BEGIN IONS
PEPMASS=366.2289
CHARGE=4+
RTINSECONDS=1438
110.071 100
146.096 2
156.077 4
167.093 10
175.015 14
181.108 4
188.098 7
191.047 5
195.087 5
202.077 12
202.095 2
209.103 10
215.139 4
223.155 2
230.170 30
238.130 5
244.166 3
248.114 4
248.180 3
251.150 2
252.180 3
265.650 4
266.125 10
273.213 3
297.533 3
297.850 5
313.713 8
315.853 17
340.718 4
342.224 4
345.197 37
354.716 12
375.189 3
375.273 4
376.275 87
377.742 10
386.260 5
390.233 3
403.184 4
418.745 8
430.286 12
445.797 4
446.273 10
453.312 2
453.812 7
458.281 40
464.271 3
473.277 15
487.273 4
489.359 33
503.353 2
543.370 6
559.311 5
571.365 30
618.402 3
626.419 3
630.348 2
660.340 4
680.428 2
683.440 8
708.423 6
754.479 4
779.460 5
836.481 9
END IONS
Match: [+229.1629]-DLLHAGHIK[+229.1629]
ID confidence: near certain
Other contenders: none
PTMs: a TMT 6/10/11-plex tag on the N-terminus and a TMT 6/10/11-plex tag on K9; Precursor error: -0.3 ppm; Intensity explained: 77%; Observed mass: 1460.886 Da
Peak assignments: 110.071 [immonium H]; 167.093 [int(GH-CO)]; 181.108 [int(HA-CO)]; 195.087 [int(GH)]; 209.103 [int(HA)]; 223.155 [int(LH-CO)]; 230.170 [intact tag]; 251.150 [int(LH)]; 266.125 [int(HAG)]; 297.850 [y6+++]; 313.713 [y3++]; 342.224 [y4++]; 345.197 [b1]; 354.716 [b4++]; 376.275 [y1]; 377.742 [y5++]; 390.233 [b5++]; 403.184 [int(HAGH)]; 418.745 [b6++]; 430.286 [a2]; 446.273 [y6++]; 458.281 [b2]; 487.273 [b7++]; 489.359 [y2]; 543.370 [a3]; 571.365 [b3]; 626.419 [y3]; 680.428 [a4]; 683.440 [y4]; 708.423 [b4]; 754.479 [y5]; 779.460 [b5]; 836.481 [b6]

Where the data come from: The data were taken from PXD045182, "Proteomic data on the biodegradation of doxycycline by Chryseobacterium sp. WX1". Taxonomy: Chryseobacterium sp. P567. Sample conditions: strain: WX1; material: cells; time: 24 h; medium: doxycycline degradation medium. Proteins were cut into peptides with trypsin. How were the spectra acquired? On Orbitrap Exploris 480, using HCD.